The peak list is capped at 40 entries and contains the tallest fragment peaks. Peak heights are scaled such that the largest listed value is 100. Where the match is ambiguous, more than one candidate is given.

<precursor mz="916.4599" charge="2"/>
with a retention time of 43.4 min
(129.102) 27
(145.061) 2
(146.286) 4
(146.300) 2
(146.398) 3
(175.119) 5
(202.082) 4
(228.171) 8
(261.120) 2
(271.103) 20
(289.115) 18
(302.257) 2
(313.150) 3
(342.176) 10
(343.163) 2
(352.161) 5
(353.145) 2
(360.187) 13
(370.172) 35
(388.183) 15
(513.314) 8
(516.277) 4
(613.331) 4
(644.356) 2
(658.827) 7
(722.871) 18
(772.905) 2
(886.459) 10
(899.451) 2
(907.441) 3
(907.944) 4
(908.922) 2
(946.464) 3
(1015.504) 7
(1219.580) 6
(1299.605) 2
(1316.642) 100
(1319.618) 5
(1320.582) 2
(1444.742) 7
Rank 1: SGGSVKPGFEGGQMPLQR - 99%
Molecular formula: C78H126N24O25S
Calculated mass: 1830.9047 Da
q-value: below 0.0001
Precursor neutral mass: 1830.905 Da
Residues whose order the peaks leave open: S1-G2, G8-F9, G11-Q13, P15-Q17
Labelled peaks:
175.12: y1
513.31: y4
644.36: y5
886.46: y8
1015.50: y9
1219.58: y11
1316.64: y12
658.83: y12²⁺
1444.74: y13
722.87: y13²⁺
145.06: b2
202.08: b3
289.12: b4
388.18: b5
516.28: b6
613.33: b7
946.46: b10
1319.62: b14
1299.61: y12-NH3
271.10: b4-H2O
370.17: b5-H2O
261.12: a4
360.19: a5
907.94: precursor-NH3²⁺
228.17: internal VK

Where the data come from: Protease used: trypsin. Spectra from Q Exactive HF-X, fragmentation method HCD.